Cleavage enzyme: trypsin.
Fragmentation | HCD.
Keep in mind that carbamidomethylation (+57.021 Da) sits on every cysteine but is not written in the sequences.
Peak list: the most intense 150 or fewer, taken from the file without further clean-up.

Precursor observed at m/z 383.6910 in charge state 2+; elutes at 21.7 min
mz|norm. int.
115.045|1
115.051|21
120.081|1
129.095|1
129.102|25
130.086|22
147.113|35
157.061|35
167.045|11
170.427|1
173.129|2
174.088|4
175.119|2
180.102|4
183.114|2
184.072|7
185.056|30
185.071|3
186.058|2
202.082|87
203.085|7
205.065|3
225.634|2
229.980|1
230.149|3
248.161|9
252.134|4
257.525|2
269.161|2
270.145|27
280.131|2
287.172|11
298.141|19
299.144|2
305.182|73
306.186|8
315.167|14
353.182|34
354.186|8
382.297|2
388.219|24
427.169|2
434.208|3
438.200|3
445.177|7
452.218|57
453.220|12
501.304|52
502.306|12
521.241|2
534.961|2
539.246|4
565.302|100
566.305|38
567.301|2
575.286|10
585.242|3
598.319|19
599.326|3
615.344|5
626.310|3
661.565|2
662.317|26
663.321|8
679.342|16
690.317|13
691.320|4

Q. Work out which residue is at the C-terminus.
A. Lysine, written K.

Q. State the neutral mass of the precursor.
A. The value is 765.367 Da, the product of (m/z − 1.00728) and 2.

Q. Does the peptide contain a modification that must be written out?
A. Yes. To report: oxidation on M4.

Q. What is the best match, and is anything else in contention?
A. SNLM[+15.9949]GTK 99%

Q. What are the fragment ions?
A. 129.102 -> y1-H2O | 130.086 -> y1-NH3 | 147.113 -> y1 | 174.088 -> a2 | 184.072 -> b2-H2O | 185.056 -> b2-NH3 | 186.058 -> b2-NH3 M+1 | 202.082 -> b2 | 203.085 -> b2 M+1 | 205.065 -> M[+15.9949]G internal | 230.149 -> y2-H2O | 248.161 -> y2 | 287.172 -> a3 | 298.141 -> b3-NH3 | 299.144 -> b3-NH3 M+1 | 305.182 -> y3 | 306.186 -> y3 M+1 | 315.167 -> b3 | 388.219 -> y4-CH4SO | 434.208 -> y4-H2O | 445.177 -> b4-NH3 | 452.218 -> y4 | 453.220 -> y4 M+1 | 501.304 -> y5-CH4SO | 502.306 -> y5-CH4SO M+1 | 565.302 -> y5 | 566.305 -> y5 M+1 | 615.344 -> y6-CH4SO | 662.317 -> y6-NH3 | 663.321 -> y6-NH3 M+1 | 679.342 -> y6

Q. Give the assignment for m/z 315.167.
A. The ion b3 gives the peak at m/z 315.167; it corresponds to the first 3 residues (SNL), charge 1+.

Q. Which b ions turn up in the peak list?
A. b2 and b3.

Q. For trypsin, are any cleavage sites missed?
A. None present.